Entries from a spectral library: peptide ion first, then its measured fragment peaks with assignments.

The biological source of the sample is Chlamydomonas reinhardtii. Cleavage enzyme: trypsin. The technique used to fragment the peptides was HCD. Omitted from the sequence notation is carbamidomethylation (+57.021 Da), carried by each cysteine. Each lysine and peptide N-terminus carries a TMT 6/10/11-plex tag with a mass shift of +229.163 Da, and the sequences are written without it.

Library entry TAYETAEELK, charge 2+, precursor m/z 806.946
x=110.0711 | i=10
x=112.0867 | i=8
x=120.0806 | i=7
x=136.0753 | i=10 | ion=imm(Y)
x=158.0919 | i=9
x=173.1493 | i=6
x=175.1184 | i=38
x=175.1558 | i=8
x=188.1590 | i=6
x=201.0863 | i=7 | ion=int. AE
x=230.1695 | i=100 | ion=tag ion
x=258.1081 | i=5
x=270.1077 | i=6
x=272.1709 | i=17
x=273.2117 | i=5
x=287.1909 | i=5
x=301.2424 | i=12
x=303.2218 | i=9 | ion=a1
x=327.1447 | i=7
x=329.2376 | i=12
x=331.2165 | i=16 | ion=b1
x=374.2596 | i=6 | ion=a2
x=376.2746 | i=50 | ion=y1
x=402.2539 | i=20 | ion=b2
x=411.1502 | i=7
x=429.1606 | i=6
x=453.7231 | i=8
x=457.2154 | i=5
x=475.2246 | i=18
x=484.1812 | i=5
x=489.3587 | i=18 | ion=y2
x=537.3234 | i=6 | ion=a3
x=565.3173 | i=13 | ion=b3
x=571.3643 | i=6
x=618.4028 | i=14 | ion=y3
x=643.3591 | i=5
x=666.3646 | i=7 | ion=a4
x=694.3589 | i=24 | ion=b4
x=700.4054 | i=10
x=747.4415 | i=10 | ion=y4
x=750.3456 | i=19
x=784.9311 | i=5
x=795.4073 | i=14 | ion=b5
x=797.8685 | i=8
x=797.9396 | i=10 | ion=p-H2O(2+)
x=818.4806 | i=10 | ion=y5
x=849.4171 | i=10
x=866.4448 | i=9 | ion=b6
x=906.4436 | i=6
x=907.4393 | i=14
x=919.5271 | i=13 | ion=y6
x=978.4819 | i=7
x=995.4866 | i=20 | ion=b7
x=1048.5702 | i=8 | ion=y7
x=1106.5256 | i=5 | ion=b8-H2O
x=1107.5221 | i=7
x=1124.5283 | i=20 | ion=b8
x=1211.6348 | i=10 | ion=y8
x=1237.6139 | i=8 | ion=b9
x=1266.5054 | i=5
x=1282.6752 | i=10 | ion=y9
x=1454.7523 | i=7
x=1455.7595 | i=19
x=1458.7635 | i=7
ID confidence: near certain